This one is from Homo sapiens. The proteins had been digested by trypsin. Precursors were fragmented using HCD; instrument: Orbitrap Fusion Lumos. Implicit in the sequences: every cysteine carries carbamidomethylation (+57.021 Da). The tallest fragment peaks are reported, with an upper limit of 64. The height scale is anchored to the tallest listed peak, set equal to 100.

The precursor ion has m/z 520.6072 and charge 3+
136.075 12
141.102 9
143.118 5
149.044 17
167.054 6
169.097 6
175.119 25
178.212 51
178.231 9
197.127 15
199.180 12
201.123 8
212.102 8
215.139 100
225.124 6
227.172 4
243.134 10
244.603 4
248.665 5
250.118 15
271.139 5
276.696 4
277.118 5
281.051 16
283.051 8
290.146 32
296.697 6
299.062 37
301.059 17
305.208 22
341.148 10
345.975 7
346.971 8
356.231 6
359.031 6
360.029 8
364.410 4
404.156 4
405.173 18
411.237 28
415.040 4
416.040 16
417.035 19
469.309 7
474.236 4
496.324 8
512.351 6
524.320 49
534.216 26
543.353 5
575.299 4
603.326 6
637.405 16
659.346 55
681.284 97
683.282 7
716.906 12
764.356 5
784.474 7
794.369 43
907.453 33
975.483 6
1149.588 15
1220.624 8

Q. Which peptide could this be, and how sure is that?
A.
1. EIPAK[+114.0429]IIFEDDR, 99%

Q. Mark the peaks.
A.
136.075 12 ?
141.102 9 int. PA-CO
143.118 5 ?
149.044 17 ?
167.054 6 ?
169.097 6 int. PA
175.119 25 y1
178.212 51 ?
178.231 9 ?
197.127 15 ?
199.180 12 ?
201.123 8 ?
212.102 8 ?
215.139 100 a2
225.124 6 b2-H2O
227.172 4 ?
243.134 10 b2
244.603 4 ?
248.665 5 ?
250.118 15 ?
271.139 5 ?
276.696 4 ?
277.118 5 int. FE
281.051 16 ?
283.051 8 ?
290.146 32 y2
296.697 6 ?
299.062 37 ?
301.059 17 ?
305.208 22 ?
341.148 10 y5 2+
345.975 7 ?
346.971 8 ?
356.231 6 int. K[+114.0429]I
359.031 6 ?
360.029 8 ?
364.410 4 ?
404.156 4 ?
405.173 18 y3
411.237 28 int. PAK[+114.0429]
415.040 4 ?
416.040 16 ?
417.035 19 ?
469.309 7 ?
474.236 4 ?
496.324 8 ?
512.351 6 ?
524.320 49 int. IPAK[+114.0429]
534.216 26 y4
543.353 5 ?
575.299 4 y8 2+
603.326 6 ?
637.405 16 int. PAK[+114.0429]II
659.346 55 y10 2+
681.284 97 y5
683.282 7 ?
716.906 12 ?
764.356 5 ?
784.474 7 int. PAK[+114.0429]IIF
794.369 43 y6
907.453 33 y7
975.483 6 ?
1149.588 15 y8
1220.624 8 y9